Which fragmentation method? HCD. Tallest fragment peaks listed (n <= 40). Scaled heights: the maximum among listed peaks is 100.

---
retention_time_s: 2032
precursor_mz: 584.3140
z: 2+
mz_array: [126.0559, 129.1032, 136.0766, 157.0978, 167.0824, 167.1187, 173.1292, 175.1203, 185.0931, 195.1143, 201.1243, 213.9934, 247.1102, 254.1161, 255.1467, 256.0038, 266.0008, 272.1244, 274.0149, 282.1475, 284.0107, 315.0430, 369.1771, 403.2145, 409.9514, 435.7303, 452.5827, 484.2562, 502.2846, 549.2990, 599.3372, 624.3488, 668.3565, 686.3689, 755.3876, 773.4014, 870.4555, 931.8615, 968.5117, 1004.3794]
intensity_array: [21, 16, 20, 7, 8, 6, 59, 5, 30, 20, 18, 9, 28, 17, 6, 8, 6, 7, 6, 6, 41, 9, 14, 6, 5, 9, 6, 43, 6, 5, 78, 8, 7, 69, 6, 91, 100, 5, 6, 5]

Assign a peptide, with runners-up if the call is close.
SLPPSSPVRPM (0.99)

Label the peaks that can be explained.
mz,ion
157.10,PS-CO internal
167.08,PS-H2O internal
167.12,PP-CO internal
173.13,a2
185.09,PS internal
195.11,PP internal
201.12,b2
247.11,y2
254.12,PSS-H2O internal
272.12,PSS internal
282.15,PPS internal
369.18,PPSS internal
403.21,y3
435.73,y8²⁺
484.26,y9²⁺
502.28,y4
599.34,y5
624.35,PSSPVR internal
668.36,y6-H2O
686.37,y6
755.39,y7-H2O
773.40,y7
870.46,y8

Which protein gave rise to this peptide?
Cyclic AMP-responsive element-binding protein 3-like protein 1 (CREB3L1, Q96BA8), residues 224 to 234.